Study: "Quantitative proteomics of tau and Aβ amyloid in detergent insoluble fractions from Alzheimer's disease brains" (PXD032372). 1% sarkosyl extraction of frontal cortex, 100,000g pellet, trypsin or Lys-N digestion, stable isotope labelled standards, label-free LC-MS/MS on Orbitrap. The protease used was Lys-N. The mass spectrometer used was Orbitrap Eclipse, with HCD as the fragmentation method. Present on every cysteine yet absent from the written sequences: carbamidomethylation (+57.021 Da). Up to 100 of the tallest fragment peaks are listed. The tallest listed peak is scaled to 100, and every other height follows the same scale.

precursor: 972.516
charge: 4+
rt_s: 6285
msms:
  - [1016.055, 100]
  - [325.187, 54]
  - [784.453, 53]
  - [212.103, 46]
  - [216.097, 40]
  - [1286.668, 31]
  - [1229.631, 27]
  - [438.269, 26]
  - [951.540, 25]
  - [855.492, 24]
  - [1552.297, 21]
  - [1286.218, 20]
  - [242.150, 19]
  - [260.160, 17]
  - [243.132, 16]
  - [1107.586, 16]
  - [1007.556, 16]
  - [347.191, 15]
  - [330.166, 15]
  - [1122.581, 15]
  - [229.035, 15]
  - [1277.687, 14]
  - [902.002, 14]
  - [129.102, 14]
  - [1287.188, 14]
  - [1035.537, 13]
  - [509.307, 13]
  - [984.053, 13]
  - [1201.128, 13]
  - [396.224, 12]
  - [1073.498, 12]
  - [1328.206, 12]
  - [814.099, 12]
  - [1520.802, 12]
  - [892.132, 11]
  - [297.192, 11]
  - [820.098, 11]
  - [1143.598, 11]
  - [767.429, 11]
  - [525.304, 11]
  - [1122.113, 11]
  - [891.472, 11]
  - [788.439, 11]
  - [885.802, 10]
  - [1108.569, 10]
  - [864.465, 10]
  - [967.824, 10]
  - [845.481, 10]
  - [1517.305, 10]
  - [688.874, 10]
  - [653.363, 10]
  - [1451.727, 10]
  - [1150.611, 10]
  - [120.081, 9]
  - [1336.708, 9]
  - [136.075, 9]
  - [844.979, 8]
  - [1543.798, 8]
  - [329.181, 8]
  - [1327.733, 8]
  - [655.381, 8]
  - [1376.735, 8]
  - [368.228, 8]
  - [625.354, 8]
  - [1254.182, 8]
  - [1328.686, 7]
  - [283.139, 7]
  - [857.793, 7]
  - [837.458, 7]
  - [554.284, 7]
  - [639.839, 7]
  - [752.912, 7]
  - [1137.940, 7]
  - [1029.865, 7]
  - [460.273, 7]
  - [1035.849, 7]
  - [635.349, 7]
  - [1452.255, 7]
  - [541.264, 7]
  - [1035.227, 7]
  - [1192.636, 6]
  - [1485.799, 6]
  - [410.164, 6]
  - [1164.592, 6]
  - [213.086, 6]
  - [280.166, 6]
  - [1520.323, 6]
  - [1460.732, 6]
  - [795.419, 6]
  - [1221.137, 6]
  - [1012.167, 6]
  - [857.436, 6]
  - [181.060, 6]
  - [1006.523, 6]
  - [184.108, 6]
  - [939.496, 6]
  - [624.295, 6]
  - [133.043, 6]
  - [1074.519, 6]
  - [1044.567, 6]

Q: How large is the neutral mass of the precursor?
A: By the relation M = (m/z − 1.00728) × 4, M is 3886.035 Da.

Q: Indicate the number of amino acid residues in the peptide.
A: Residue count: 36.

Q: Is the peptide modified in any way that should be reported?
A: Yep: oxidation on M5.

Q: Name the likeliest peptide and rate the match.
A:
1. KRFSM(ox)VVQDGIVKALNVEPDGTGLTCSLAPNIISQL (0.99)

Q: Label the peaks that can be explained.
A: 120.081 [imm. F], 133.043 [imm. C(cam)], 184.108 [int. PN-CO], 212.103 [int. PN], 213.086 [int. PD], 216.097 [int. SQ], 242.150 [y2-H2O], 243.132 [y2-NH3], 260.160 [y2], 283.139 [int. APN], 325.187 [int. PNI], 329.181 [y3-H2O], 330.166 [y3-NH3], 347.191 [y3], 396.224 [int. LAPN], 438.269 [int. PNII], 460.273 [y4], 525.304 [int. PNIIS], 541.264 [int. PDGTGL], 554.284 [b9++], 653.363 [int. PNIISQ], 688.874 [b12++], 752.912 [b13++], 767.429 [y7-NH3], 784.453 [y7], 788.439 [b14++], 820.098 [b23+++], 844.979 [b15++], 845.481 [b15++ 13C], 855.492 [y8], 857.793 [b24+++], 864.465 [b7], 891.472 [b25+++], 902.002 [b16++], 951.540 [b17++], 1007.556 [b18-NH3++], 1016.055 [b18++], 1150.611 [b21++], 1164.592 [b10], 1201.128 [b22++], 1221.137 [b23-NH3++], 1229.631 [b23++], 1328.206 [b25-NH3++], 1336.708 [b25++], 1376.735 [b12], 1451.727 [b27-NH3++], 1543.798 [b29-NH3++], 1552.297 [b29++]

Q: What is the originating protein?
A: Peroxiredoxin-5, mitochondrial (PRDX5, P30044), residues 179 to 214.

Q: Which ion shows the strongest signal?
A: The peak at m/z 1016.055 comes from b18++, that is, the first 18 residues (KRFSMVVQDGIVKALNVE), charge 2+.

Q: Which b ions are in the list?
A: b7, b9, b10, b12, b13, b14, b15, b16, b17, b18, b21, b22, b23, b24, b25 and b29.